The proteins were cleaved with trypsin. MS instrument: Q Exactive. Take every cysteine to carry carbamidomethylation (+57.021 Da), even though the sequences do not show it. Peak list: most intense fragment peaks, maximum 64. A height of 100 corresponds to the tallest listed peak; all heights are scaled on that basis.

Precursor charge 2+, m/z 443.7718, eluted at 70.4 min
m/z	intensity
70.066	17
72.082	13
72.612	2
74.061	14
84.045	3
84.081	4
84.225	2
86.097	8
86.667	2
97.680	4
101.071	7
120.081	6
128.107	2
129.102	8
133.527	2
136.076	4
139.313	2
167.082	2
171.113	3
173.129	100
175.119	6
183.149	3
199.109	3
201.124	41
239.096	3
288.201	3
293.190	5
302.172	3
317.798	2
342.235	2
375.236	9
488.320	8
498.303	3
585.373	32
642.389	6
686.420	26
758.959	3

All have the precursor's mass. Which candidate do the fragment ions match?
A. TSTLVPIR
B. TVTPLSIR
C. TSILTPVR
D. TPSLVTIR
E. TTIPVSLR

The answer is B, TVTPLSIR.

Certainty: secure, 99%
Peak assignments:
- 70.066: Imm-P
- 72.082: Imm-V
- 74.061: a(1)
- 86.097: Imm-L/I
- 171.113: int TP-CO
- 173.129: a(2)
- 175.119: y(1)
- 199.109: int TP
- 201.124: b(2)
- 288.201: y(2)
- 293.190: y(5)^2
- 302.172: b(3)
- 375.236: y(3)
- 488.320: y(4)
- 585.373: y(5)
- 686.420: y(6)